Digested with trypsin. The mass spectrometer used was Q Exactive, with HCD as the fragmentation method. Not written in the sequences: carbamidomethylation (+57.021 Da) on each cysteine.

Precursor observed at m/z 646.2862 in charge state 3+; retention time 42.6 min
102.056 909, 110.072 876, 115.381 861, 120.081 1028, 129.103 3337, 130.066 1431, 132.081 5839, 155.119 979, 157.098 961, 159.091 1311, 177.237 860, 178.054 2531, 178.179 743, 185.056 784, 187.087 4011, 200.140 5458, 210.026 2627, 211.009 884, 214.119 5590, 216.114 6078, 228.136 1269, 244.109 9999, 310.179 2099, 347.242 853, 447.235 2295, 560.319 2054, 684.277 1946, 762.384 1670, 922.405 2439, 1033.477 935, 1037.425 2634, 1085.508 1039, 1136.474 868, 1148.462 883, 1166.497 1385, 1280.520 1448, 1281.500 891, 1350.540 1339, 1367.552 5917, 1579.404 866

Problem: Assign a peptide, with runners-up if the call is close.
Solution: GWVNISNEDCSDLHYK (prob. 0.99)

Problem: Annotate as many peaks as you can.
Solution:
b2: 244.109
a2: 216.114
y11: 1367.552
internal VN: 214.119
internal NI-CO: 200.140
y1-H2O: 129.103
y8: 1037.425
y7: 922.405
y3: 447.235
y2: 310.179
y4: 560.319
y11++: 684.277
y6: 762.384
y10: 1280.520
y9: 1166.497
y11-NH3: 1350.540
imm W: 159.091
internal NI: 228.136
imm E: 102.056
y9-H2O: 1148.462
imm H: 110.072

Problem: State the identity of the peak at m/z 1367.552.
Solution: The peak at m/z 1367.552 comes from y11, that is, the last 11 residues (SNEDCSDLHYK), charge 1+.

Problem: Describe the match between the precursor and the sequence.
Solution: From the calculated m/z, 646.2880, an error of -2.8 ppm follows.